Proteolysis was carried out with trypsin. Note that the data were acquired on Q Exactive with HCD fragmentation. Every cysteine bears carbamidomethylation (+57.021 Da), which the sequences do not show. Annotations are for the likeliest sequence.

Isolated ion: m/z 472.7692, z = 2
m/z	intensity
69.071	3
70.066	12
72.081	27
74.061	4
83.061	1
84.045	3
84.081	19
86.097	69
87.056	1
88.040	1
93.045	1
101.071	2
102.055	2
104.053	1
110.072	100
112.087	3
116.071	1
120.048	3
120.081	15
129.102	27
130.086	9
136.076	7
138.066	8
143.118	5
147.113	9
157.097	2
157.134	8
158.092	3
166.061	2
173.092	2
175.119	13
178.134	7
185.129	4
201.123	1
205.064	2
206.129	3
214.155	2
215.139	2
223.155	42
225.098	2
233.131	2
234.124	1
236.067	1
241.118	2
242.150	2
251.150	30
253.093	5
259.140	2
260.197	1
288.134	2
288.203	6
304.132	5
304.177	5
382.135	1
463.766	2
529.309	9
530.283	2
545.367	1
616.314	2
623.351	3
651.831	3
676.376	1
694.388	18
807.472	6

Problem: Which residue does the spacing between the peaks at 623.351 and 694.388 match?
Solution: That is a gap of 71.037, so it matches alanine (A) (residue mass 71.037).

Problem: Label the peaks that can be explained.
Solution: y1 +R (175.119), y5 (623.351), y6 +A (694.388), y7 +L (807.472), b2 +HL (251.150), y1-NH3 (158.092), y2-NH3 (259.140), y6-H2O (676.376), b3-H2O (304.177), a2 (223.155), parent-H2O^2 (463.766), internal LA-CO (157.134), internal LA (185.129), internal LT (215.139), T immonium (74.061), L/I immonium (86.097), H immonium (110.072), R-NH3 immonium (112.087), F immonium (120.081)

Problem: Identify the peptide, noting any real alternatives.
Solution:
1. HLASFLTR 0.99

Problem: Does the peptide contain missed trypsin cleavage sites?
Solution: No missed cleavages.

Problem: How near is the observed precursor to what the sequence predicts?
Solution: Calculation gives m/z 472.7693, hence an error of -0.1 ppm.

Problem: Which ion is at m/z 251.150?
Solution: That's b2 at m/z 251.150, in other words the first 2 residues (HL), charge 1+.